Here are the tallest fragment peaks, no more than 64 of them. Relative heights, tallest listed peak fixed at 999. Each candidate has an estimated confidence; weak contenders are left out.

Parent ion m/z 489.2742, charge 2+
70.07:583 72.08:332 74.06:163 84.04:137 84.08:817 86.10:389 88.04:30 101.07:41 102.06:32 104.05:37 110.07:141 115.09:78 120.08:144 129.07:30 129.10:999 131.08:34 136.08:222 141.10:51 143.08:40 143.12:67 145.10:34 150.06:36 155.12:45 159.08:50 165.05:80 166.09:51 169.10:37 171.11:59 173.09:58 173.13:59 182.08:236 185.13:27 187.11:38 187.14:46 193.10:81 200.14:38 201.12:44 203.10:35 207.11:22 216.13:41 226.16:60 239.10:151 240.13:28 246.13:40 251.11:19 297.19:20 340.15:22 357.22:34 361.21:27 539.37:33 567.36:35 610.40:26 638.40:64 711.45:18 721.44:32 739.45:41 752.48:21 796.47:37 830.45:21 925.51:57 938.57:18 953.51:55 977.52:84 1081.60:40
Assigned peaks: 182.08 is y1, 239.10 is y2, 340.15 is y3, 201.12 is b2, 357.22 is b3, 567.36 is b5, 638.40 is b6, 739.45 is b7, 796.47 is b8, 721.44 is b7-H2O, 173.13 is a2, 539.37 is a5, 610.40 is a6, 711.45 is a7, 70.07 is imm. P, 72.08 is imm. V, 74.06 is imm. T, 86.10 is imm. L/I, 136.08 is imm. Y
Peptide candidates:
1) VTRPIATGY	99%
Precursor mass error: -0.3 ppm
Share of listed intensity explained: 39%
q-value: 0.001
Protein: Intraflagellar transport protein 88 homolog (IFT88, Q13099)
Location: 61-69
Taxon: Homo sapiens
Residues whose order the peaks leave open: V1-T2, P4-I5

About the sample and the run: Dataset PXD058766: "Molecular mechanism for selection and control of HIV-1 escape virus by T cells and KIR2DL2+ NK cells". Species in the dataset: Homo sapiens and Human immunodeficiency virus 1. Take into account that no protease digestion was applied to these peptides. Instrument used: Q Exactive HF.